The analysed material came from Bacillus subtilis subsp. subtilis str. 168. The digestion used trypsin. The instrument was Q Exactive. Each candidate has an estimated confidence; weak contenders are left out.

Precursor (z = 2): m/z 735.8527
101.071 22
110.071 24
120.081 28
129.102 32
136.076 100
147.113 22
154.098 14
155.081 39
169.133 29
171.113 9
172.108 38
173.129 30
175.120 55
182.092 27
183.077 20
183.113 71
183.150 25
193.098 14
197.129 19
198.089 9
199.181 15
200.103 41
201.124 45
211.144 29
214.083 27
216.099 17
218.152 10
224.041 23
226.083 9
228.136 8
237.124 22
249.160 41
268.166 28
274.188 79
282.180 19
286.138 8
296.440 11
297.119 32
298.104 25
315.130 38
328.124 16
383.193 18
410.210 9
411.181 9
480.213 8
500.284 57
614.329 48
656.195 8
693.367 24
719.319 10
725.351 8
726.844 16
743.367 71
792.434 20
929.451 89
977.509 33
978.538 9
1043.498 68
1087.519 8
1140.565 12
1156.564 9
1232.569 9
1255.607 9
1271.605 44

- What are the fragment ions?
  y1 (175.12); y2 (274.19); y4 (500.28); y5 (614.33); y6 (743.37); y7 (929.45); y8 (1043.50); y9 (1156.56); y10 (1271.61); b2 (200.10); b3 (315.13); y6-H2O (725.35); b2-H2O (182.09); b2-NH3 (183.08); b3-H2O (297.12); b3-NH3 (298.10); b4-H2O (410.21); a1 (101.07); a2 (172.11); prec-H2O++ (726.84); int. LN (228.14)

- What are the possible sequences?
    QADLNWENPEVR (very strong, 99%)

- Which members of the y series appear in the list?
  y1, y2, y4, y5, y6, y7, y8, y9 and y10.

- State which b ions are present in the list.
  b2 and b3.

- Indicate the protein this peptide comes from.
  Probable oligo-1,6-glucosidase 2 (ycdG, O34364), residues 167 to 178.